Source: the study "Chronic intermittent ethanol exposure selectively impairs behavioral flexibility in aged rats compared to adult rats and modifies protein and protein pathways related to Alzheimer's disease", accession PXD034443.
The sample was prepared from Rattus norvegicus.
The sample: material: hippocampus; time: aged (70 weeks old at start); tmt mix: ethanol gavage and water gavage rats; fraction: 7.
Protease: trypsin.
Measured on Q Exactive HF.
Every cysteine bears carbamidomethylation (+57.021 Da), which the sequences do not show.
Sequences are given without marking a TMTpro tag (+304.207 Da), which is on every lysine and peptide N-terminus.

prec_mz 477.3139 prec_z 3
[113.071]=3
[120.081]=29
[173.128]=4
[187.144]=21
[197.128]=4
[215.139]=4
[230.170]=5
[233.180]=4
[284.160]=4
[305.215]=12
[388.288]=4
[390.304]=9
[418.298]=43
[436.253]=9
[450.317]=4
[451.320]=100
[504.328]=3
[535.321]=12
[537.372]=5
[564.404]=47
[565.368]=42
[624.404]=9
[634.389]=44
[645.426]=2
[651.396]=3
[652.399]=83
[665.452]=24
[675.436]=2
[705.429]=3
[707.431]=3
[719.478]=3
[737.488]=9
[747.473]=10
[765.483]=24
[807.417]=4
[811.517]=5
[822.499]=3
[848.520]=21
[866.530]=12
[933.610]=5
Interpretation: LFSLTLK, very strong
Mods: only the fixed ones
Explained intensity: 86%
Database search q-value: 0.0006
Taxon: Rattus norvegicus
Neutral mass: 1428.920 Da
Matched peaks: 451.320 y1, 564.404 y2, 665.452 y3, 418.298 b1, 565.368 b2, 652.399 b3, 765.483 b4, 866.530 b5, 634.389 b3-H2O, 747.473 b4-H2O, 848.520 b5-H2O, 390.304 a1, 537.372 a2, 624.404 a3, 737.488 a4, 187.144 int. LT-CO, 197.128 int. LT-H2O, 215.139 int. LT, 120.081 immonium F, 305.215 intact tag